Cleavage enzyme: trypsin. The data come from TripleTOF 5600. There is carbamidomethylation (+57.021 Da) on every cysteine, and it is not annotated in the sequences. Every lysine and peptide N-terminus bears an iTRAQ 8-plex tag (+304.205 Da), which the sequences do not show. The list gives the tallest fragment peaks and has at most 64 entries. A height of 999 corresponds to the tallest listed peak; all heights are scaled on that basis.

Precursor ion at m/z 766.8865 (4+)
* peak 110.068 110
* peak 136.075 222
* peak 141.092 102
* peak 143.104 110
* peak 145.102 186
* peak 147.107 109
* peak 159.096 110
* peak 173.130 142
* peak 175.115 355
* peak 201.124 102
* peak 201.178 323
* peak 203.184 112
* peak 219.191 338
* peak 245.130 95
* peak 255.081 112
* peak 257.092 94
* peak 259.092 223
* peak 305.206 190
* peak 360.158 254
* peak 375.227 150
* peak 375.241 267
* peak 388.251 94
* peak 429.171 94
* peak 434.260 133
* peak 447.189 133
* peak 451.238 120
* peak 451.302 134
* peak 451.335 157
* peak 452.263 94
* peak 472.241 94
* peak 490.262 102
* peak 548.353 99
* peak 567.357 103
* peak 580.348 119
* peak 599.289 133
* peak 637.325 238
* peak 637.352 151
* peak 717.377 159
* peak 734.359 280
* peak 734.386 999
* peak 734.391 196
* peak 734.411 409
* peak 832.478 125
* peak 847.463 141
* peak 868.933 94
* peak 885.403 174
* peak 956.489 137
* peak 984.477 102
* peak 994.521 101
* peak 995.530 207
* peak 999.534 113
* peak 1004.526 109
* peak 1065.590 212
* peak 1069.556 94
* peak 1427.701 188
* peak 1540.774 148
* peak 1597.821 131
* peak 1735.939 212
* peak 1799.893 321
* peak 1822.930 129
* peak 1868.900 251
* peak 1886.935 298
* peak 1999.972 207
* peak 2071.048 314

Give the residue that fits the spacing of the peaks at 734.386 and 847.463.
Spacing 113.077 -> leucine or isoleucine (L/I), residue mass 113.084.

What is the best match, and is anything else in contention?
M[Oxidation]SVEEIRDFIGSDSLAFLPFDSLR
ID confidence: 0.99

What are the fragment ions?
[(360.158, "int PFD"), (375.241, "y3"), (447.189, "int PFDS"), (490.262, "y4"), (637.325, "y5"), (734.386, "y6"), (847.463, "y7"), (994.521, "y8"), (1065.590, "y9"), (1427.701, "b9"), (1540.774, "b10"), (1597.821, "b11"), (1799.893, "b13"), (1868.900, "b14-H2O"), (1886.935, "b14"), (1999.972, "b15"), (2071.048, "b16")]

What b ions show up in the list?
b9, b10, b11, b13, b14, b15 and b16.

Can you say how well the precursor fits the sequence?
Referenced to the computed m/z of 766.8955, the error is -11.8 ppm.

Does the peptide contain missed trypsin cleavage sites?
The chain stayed uncut after R7, which makes 1.

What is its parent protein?
amidophosphoribosyltransferase (Ahy_A03g016364, A0A445E319), residues 485 to 508; number of other genes with the same peptide: 1.